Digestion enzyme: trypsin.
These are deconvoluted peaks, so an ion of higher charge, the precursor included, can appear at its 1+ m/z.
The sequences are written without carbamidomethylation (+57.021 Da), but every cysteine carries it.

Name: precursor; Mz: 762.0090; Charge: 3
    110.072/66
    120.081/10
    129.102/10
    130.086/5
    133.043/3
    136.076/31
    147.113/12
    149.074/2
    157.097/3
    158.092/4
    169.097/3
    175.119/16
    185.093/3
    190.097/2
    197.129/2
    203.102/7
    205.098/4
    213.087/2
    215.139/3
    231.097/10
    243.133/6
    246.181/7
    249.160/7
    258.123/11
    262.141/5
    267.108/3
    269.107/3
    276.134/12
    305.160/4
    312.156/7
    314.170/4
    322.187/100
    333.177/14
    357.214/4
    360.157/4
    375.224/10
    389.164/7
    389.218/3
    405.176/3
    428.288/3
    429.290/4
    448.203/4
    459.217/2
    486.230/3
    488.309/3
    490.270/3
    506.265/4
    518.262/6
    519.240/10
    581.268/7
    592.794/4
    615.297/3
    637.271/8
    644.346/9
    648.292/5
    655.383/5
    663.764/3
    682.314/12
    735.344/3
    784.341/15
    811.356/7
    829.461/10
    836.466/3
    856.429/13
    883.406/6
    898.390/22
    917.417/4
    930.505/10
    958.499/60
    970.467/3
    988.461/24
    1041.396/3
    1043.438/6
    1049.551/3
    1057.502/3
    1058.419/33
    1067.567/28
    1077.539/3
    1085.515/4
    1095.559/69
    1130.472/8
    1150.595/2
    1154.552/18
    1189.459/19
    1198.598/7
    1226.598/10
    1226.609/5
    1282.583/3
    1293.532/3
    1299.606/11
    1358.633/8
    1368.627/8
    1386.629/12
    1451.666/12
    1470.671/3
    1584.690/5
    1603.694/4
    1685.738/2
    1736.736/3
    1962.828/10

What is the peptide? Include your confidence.
LYDRPLAEHMCSETSGDFR
Posterior probability: 0.99
Other possibilities: n/a

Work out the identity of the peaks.
mz,ion
110.07,immonium H
120.08,immonium F
133.04,immonium C(cam)
136.08,immonium Y
158.09,y_1-NH3
175.12,y_1
203.10,int. ET-CO
213.09,int. ET-H2O
231.10,int. ET
249.16,a_2
267.11,int. EH
269.11,int. HM
305.16,y_2-NH3
314.17,b_5-H2O^2+
322.19,y_2
581.27,y_5
663.76,y_11^2+
682.31,y_6
811.36,y_7
829.46,b_7
898.39,y_8
930.51,a_8
958.50,b_8
1041.40,y_9-NH3
1058.42,y_9
1067.57,a_9
1077.54,b_9-H2O
1095.56,b_9
1189.46,y_10
1198.60,a_10
1226.60,b_10
1358.63,a_11
1368.63,b_11-H2O
1386.63,b_11
1584.69,b_13-H2O
1685.74,b_14-H2O
1736.74,y_15
1962.83,b_17

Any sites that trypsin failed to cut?
It has none.

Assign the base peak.
The ion y_2 gives the peak at m/z 322.187; it corresponds to the last 2 residues (FR), charge 1+.

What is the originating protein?
Annexin (SFRICE_029942, A0A2H1W009, Spodoptera frugiperda), residues 132 to 150 (other genes whose proteins hold it: 1).